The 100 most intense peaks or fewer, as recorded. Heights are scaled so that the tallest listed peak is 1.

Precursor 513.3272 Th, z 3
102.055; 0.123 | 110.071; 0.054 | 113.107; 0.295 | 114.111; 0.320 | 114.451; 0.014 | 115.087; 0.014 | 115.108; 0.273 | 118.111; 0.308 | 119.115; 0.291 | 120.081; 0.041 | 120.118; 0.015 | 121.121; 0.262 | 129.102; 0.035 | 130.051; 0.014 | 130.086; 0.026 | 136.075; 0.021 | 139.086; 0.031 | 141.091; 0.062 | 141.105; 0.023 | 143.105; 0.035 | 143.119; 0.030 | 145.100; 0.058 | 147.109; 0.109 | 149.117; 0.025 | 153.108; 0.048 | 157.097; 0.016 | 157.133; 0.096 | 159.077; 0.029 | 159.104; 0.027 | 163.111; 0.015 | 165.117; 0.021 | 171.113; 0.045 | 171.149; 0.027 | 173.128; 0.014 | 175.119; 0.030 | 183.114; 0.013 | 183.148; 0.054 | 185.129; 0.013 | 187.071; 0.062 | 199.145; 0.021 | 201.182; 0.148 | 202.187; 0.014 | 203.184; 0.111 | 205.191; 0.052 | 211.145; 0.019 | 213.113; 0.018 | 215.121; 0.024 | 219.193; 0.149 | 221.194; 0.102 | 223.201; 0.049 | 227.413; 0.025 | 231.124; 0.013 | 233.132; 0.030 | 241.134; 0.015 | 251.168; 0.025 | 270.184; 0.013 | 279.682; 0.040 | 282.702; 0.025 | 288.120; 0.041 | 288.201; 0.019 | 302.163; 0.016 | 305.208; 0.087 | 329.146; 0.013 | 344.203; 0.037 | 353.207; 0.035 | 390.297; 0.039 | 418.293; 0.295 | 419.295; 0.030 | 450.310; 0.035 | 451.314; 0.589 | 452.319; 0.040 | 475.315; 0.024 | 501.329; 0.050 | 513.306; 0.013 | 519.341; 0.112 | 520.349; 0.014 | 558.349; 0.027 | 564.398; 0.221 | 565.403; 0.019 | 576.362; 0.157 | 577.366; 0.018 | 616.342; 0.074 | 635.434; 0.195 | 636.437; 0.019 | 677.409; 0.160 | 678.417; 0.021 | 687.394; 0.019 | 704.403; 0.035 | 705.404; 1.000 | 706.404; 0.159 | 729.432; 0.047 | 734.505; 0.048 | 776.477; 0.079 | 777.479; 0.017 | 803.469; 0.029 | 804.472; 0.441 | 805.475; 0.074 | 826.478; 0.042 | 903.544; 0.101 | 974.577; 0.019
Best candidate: [iTRAQ8plex]-LTGEVVALK[iTRAQ8plex], confident, 99%
Modifications: an iTRAQ 8-plex tag on the N-terminus and an iTRAQ 8-plex tag on K9
Calculated monoisotopic mass: 1536.9701 Da
Precursor error: -6.7 ppm
Share of listed intensity explained: 74%
Taxon: Capra hircus
Measured neutral mass: 1536.960 Da
Stretches of unproven order: none
What each peak is:
  102.06 imm(E)
  113.11 reporter
  114.11 reporter
  115.11 reporter
  118.11 reporter
  119.12 reporter
  120.12 reporter
  121.12 reporter
  143.12 VA-CO internal
  157.13 AL-CO internal
  159.08 TG internal
  171.11 VA internal
  171.15 VV-CO internal
  185.13 AL internal
  187.07 GE internal
  199.15 VV internal
  282.70 y2++
  390.30 a1+
  418.29 b1+
  419.30 b1+ isotope
  451.31 y1+
  452.32 y1+ isotope
  501.33 b2-H2O+
  519.34 b2+
  520.35 b2+ isotope
  558.35 b3-H2O+
  564.40 y2+
  565.40 y2+ isotope
  576.36 b3+
  577.37 b3+ isotope
  635.43 y3+
  636.44 y3+ isotope
  677.41 a4+
  678.42 a4+ isotope
  687.39 b4-H2O+
  705.40 b4+
  706.40 b4+ isotope
  734.51 y4+
  776.48 a5+
  777.48 a5+ isotope
  804.47 b5+
  805.48 b5+ isotope
  903.54 b6+
  974.58 b7+

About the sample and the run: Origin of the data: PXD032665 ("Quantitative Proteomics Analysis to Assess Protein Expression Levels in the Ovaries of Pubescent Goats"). The sample comes from Capra hircus. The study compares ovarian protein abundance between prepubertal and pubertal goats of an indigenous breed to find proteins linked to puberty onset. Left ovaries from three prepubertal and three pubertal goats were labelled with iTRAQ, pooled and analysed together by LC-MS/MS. Conditions of this sample: strain: Anhui white goat; material: ovary; itraq mix: prepubertal and pubertal ovaries. The digesting enzyme was trypsin. Measured on Q Exactive HF.